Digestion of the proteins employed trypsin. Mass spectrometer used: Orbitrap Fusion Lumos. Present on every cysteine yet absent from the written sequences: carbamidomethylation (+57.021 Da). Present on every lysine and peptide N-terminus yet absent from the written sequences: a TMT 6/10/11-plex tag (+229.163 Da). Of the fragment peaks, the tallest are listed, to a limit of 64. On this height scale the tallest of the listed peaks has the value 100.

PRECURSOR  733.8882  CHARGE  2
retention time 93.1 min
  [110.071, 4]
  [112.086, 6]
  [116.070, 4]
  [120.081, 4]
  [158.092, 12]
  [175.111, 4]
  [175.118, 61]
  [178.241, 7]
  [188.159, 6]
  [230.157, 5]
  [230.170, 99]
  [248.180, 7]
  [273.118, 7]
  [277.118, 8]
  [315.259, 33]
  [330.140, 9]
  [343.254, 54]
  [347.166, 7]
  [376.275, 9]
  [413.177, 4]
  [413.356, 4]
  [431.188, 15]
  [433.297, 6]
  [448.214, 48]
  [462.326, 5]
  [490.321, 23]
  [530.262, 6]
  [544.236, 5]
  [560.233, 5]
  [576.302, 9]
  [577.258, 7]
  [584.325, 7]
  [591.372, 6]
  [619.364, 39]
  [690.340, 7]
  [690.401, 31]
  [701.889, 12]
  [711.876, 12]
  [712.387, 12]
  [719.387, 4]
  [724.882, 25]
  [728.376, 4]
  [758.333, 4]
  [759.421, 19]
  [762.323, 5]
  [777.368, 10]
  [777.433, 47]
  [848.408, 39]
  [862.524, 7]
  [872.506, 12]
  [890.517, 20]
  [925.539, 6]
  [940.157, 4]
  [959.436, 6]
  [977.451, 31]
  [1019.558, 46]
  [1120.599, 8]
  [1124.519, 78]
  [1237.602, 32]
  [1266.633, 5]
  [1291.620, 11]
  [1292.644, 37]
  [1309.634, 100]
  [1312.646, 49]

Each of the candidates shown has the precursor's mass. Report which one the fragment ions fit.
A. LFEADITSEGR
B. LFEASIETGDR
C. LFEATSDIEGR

B = LFEASIETGDR. How many b and y ions does each candidate match? 12 for A, 18 for B and 10 for C.

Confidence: secure
Matched peaks: 230.170 [intact tag], 1124.519 [y10+], 175.118 [y1+], 343.254 [b1+], 448.214 [y4+], 777.433 [b5+], 1019.558 [b7+], 848.408 [y8+], 619.364 [b3+], 1292.644 [b10+], 315.259 [a1+], 690.401 [b4+], 977.451 [y9+], 724.882 [precursor-H2O++], 490.321 [b2+], 890.517 [b6+], 759.421 [b5-H2O+], 431.188 [y4-NH3+], 872.506 [b6-H2O+], 158.092 [y1-NH3+], 777.368 [y7+], 330.140 [y3-NH3+], 277.118 [internal FE], 1120.599 [b8+], 862.524 [a6+], 690.340 [y6+], 577.258 [y5+], 273.118 [y2-NH3+], 347.166 [y3+], 591.372 [a3+], 959.436 [y9-H2O+], 112.086 [R-NH3 immonium], 560.233 [y5-NH3+], 462.326 [a2+], 120.081 [F immonium]